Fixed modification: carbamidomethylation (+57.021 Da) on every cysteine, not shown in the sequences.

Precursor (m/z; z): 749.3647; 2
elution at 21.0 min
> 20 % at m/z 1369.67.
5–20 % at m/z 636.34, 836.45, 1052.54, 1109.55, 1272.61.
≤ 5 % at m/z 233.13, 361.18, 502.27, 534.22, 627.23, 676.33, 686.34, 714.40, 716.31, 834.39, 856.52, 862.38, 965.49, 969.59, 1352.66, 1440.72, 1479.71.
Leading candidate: GAPYGSESLFNSLR (very high, 99%)
Molecular formula: C66H100N18O22
Calculated monoisotopic mass: 1496.7260 Da
Mass error: -7.4 ppm
Backbone bonds with an ion: 8 of 13
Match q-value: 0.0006
Observed mass: 1496.715 Da
Cleavage: one end was not made by the enzyme
Marked peaks: 636.34 y5 | 836.45 y7 | 965.49 y8 | 1052.54 y9 | 1109.55 y10 | 1272.61 y11 | 1369.67 y12 | 1440.72 y13 | 862.38 b9 | 1352.66 y12-NH3 | 676.33 y12-H2O^2 | 534.22 PYGSE internal

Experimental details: Protease: trypsin. Recorded on timsTOF Pro.